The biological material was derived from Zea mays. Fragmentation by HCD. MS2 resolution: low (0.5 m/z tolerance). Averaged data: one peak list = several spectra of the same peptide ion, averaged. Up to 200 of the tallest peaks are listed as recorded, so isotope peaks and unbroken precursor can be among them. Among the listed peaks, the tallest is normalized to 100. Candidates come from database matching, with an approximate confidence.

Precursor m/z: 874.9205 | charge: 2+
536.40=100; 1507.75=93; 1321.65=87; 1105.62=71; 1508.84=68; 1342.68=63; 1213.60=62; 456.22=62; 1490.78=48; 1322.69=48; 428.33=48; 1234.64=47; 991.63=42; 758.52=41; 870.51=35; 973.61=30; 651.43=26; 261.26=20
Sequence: KLDASENEPNDEFLK
How sure: almost certain
Modified residues: none
Intensity explained: 87%
Bond coverage: 8 of 14
Stretches of unproven order: K1-L2, D3-A4, E8-N10, F13-K15
Peak assignments: 536.40 (y_4); 651.43 (y_5); 991.63 (y_8); 1105.62 (y_9); 1234.64 (y_10); 1321.65 (y_11); 1507.75 (y_13); 428.33 (b_4); 758.52 (b_7); 1213.60 (b_11); 1342.68 (b_12); 973.61 (y_8-H2O); 870.51 (b_8-NH3); 1322.69 (y_11+i); 1508.84 (y_13+i)